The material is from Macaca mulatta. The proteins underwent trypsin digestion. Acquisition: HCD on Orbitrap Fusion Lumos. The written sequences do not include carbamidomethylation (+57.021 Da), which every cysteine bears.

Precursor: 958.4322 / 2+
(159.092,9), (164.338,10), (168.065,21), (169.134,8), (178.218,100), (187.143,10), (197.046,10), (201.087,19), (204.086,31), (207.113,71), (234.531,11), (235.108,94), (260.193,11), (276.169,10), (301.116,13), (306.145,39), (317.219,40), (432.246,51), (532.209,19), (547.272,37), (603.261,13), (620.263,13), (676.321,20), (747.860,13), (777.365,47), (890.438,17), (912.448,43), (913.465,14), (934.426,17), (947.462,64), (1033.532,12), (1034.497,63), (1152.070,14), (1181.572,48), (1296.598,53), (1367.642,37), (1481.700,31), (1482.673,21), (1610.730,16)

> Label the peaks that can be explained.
[(260.193, "y_2 +LK"), (317.219, "y_3 +G"), (432.246, "y_4 +N[Deamidated]"), (547.272, "y_5 +D"), (676.321, "y_6 +E"), (777.365, "y_7 +T"), (890.438, "y_8 +L"), (947.462, "y_9 +G"), (1034.497, "y_10 +S"), (1181.572, "y_11 +F"), (1296.598, "y_12 +D"), (1367.642, "y_13 +A"), (1481.700, "y_14 +N"), (1610.730, "y_15 +E"), (235.108, "b_2 +AY"), (306.145, "b_3 +A"), (620.263, "b_6 +ENA"), (532.209, "b_5-NH3"), (207.113, "a_2"), (201.087, "int. AE"), (301.116, "int. NAD")]

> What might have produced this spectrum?
AYAENADFSGLTEDN[Deamidated]GLK (prob. 0.99)

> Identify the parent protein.
Alpha-1-antitrypsin (SERPINA7, F7DIN9), residues 328 to 345 (shared; other genes: 1).

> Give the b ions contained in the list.
b2, b3 and b6.

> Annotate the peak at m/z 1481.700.
The peak at m/z 1481.700 is the ion y_14, which here means the last 14 residues (NADFSGLTEDNGLK), charge 1+.